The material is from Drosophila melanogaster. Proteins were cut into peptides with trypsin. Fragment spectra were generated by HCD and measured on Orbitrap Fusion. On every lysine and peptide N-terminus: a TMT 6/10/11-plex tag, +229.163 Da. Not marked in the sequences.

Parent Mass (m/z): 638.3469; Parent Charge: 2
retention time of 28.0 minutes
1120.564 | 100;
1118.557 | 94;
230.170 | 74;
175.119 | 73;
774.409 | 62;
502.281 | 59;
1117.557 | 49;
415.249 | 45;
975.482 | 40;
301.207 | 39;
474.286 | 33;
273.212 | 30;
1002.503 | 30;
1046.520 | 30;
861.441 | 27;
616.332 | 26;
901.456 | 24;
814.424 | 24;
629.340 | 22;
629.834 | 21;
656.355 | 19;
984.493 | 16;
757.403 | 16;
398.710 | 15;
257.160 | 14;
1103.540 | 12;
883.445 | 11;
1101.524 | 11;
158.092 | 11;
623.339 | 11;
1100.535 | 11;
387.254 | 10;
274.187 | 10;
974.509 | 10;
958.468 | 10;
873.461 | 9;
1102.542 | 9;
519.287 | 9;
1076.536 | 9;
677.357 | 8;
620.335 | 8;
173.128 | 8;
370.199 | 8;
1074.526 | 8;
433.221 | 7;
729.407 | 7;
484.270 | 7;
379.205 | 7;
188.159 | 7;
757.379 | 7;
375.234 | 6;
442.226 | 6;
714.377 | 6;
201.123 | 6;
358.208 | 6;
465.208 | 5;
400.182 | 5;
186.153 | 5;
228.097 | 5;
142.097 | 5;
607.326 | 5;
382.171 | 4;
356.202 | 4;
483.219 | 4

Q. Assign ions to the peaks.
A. 175.119 is y1 +R; 274.187 is y2 +V; 375.234 is y3 +T; 519.287 is y5 +GS; 620.335 is y6 +T; 677.357 is y7 +G; 774.409 is y8 +P; 861.441 is y9 +S; 975.482 is y10 +N; 301.207 is b1 +A; 415.249 is b2 +N; 502.281 is b3 +S; 656.355 is b5 +PG; 757.403 is b6 +T; 814.424 is b7 +G; 901.456 is b8 +S; 1002.503 is b9 +T; 158.092 is y1-NH3; 257.160 is y2-NH3; 358.208 is y3-NH3; 757.379 is y8-NH3; 484.270 is b3-H2O; 883.445 is b8-H2O; 984.493 is b9-H2O; 273.212 is a1; 387.254 is a2; 474.286 is a3; 729.407 is a6; 873.461 is a8; 974.509 is a9; 629.340 is p-H2O^2; 629.834 is p-NH3^2; 173.128 is internal TV-CO; 201.123 is internal TV; 400.182 is internal PGTGS; 230.170 is whole tag

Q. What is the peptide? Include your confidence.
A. ANSPGTGSTVR
Confidence in the match: confident
Next best: none in contention

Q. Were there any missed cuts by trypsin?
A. Missed cleavages: none.

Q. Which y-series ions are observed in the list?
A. y1, y2, y3, y5, y6, y7, y8, y9 and y10.

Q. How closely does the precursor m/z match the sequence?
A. The theoretical m/z is 638.3464, which gives an error of +0.8 ppm.

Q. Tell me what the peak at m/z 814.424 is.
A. The identity of the m/z 814.424 peak is b7: the first 7 residues (ANSPGTG), charge 1+.